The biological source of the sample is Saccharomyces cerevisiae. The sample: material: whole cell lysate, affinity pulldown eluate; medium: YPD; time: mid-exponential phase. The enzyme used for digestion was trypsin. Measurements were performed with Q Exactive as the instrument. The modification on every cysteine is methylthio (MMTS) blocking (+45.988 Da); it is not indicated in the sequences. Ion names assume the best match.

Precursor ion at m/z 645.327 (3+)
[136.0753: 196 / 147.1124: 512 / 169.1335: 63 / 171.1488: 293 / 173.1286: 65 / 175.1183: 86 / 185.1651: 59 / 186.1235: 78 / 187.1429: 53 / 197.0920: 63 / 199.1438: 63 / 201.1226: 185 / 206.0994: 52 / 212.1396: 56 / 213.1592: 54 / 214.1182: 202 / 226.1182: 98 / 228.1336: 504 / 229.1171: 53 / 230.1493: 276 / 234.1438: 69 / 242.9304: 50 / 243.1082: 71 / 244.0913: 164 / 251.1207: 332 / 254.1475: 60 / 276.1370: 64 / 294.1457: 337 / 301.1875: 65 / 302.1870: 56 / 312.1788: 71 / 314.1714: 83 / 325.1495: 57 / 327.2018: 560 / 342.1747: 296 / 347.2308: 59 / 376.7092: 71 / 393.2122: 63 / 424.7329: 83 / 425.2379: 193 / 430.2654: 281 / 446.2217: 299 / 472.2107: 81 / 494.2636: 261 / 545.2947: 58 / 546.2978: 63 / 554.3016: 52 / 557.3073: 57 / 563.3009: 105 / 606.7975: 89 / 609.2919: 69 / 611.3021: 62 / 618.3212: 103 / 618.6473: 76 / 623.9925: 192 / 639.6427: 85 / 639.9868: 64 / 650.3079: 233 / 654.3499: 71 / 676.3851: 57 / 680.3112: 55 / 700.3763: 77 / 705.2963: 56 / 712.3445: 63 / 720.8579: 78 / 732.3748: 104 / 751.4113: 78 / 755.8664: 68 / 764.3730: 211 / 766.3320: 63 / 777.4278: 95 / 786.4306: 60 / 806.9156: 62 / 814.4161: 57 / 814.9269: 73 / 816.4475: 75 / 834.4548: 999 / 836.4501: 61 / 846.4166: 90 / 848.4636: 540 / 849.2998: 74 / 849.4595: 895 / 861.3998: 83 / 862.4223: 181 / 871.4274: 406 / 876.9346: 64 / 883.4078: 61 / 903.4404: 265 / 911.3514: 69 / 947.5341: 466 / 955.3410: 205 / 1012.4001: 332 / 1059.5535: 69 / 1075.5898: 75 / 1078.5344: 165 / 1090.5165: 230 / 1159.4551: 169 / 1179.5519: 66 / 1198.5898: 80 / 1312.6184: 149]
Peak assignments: y1+ +K 147.1124, y2+ +M[Oxidation] 294.1457, y4+ +SL 494.2636, y5+ +D 609.2919, y10++ 611.3021, y14++ 846.4166, y15++ +N 903.4404, b4+ 472.2107, b10++ 606.7975, b12++ +ID 720.8579, b13++ +S 764.3730, y2-CH4SO+ 230.1493, y2-H2O+ 276.1370, y4-CH4SO+ 430.2654, y5-CH4SO+ 545.2947, y14-CH4SO++ 814.4161, b2-NH3+ 226.1182, b12-NH3++ 712.3445, b13-NH3++ 755.8664, precursor-CH4SO+++ 623.9925, precursor-NH3+++ 639.6427
First choice: KNNDIQDRDLIDSLM[Oxidation]K
ID confidence: 99%
PTMs: oxidation on M15
Calculated monoisotopic mass: 1932.9575 Da
Share of listed intensity explained: 22%
Bond coverage: 10 of 15
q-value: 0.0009
Neutral mass: 1932.959 Da